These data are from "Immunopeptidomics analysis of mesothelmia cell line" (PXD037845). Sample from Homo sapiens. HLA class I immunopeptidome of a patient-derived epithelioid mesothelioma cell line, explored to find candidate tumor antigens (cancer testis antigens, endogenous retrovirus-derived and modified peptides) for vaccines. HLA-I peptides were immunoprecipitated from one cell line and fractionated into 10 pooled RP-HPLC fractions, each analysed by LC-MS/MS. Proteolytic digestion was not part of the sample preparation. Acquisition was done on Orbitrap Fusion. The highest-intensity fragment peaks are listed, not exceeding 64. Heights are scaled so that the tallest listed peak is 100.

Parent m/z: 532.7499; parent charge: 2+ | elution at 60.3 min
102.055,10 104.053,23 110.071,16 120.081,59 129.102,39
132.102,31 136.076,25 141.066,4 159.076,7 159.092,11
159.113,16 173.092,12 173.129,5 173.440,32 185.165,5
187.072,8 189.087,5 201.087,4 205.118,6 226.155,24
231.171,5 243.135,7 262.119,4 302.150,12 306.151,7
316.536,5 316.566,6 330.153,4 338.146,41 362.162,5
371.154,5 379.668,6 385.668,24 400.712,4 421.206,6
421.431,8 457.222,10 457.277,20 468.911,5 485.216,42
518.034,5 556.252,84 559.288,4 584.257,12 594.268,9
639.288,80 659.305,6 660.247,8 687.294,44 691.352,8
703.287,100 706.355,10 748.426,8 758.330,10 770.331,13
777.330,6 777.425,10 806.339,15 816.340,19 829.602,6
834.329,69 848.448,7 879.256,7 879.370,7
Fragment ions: 132.102 [y1 +I], 231.171 [y2 +V], 201.087 [b2 +AE], 338.146 [b3 +H], 485.216 [b4 +F], 556.252 [b5 +A], 687.294 [b6 +M], 834.329 [b7 +M(ox)], 770.331 [b7-CH4SO], 173.092 [a2], 457.222 [a4], 806.339 [a7], 102.055 [immonium E], 104.053 [immonium M], 110.071 [immonium H], 120.081 [immonium F]
Call: AEHFAMM(ox)VI
Certainty: tentative, 60%
Could also be: AEHFAM(ox)MVI [speculative, 35%]
The site of the modification is ambiguous.
Taxon: Homo sapiens